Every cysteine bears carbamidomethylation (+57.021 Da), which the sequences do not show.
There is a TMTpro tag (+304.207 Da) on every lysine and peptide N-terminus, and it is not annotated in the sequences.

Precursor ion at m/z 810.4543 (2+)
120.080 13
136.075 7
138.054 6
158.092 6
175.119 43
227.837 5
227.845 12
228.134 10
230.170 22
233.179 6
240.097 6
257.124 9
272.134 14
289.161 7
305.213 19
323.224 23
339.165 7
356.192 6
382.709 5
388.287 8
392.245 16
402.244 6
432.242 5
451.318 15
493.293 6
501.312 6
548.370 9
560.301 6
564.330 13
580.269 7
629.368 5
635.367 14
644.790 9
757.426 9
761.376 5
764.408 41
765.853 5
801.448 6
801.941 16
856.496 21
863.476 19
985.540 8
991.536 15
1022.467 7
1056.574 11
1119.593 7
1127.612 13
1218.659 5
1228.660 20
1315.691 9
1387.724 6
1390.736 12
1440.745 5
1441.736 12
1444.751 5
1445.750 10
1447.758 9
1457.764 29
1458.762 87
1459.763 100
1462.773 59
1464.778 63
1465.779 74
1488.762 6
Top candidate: STAAEVQQVLNR (confidence 99%)
PTMs: only the fixed ones; Formula: C62[13C]7H119N19[15N]2O23; Precursor mass error: -1.4 ppm; Share of listed intensity explained: 34%; Neutral mass: 1618.894 Da
Explained peaks: 175.119 is y1, 289.161 is y2, 402.244 is y3, 501.312 is y4, 629.368 is y5, 757.426 is y6, 856.496 is y7, 985.540 is y8, 1056.574 is y9, 1127.612 is y10, 1228.660 is y11, 392.245 is b1, 493.293 is b2, 564.330 is b3, 635.367 is b4, 764.408 is b5, 863.476 is b6, 991.536 is b7, 1119.593 is b8, 1218.659 is b9, 158.092 is y1-NH3, 272.134 is y2-NH3, 801.448 is precursor-H2O²⁺, 801.941 is precursor-NH3²⁺, 356.192 is int(VQQ), 305.213 is whole tag

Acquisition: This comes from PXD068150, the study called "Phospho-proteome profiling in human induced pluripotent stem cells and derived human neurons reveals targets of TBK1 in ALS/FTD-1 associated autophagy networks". The sample originates from Homo sapiens. Sample conditions: method: TMTpro 18-plex, Orbitrap HCD MS2. The proteins had been digested by trypsin. The fragments were produced by HCD.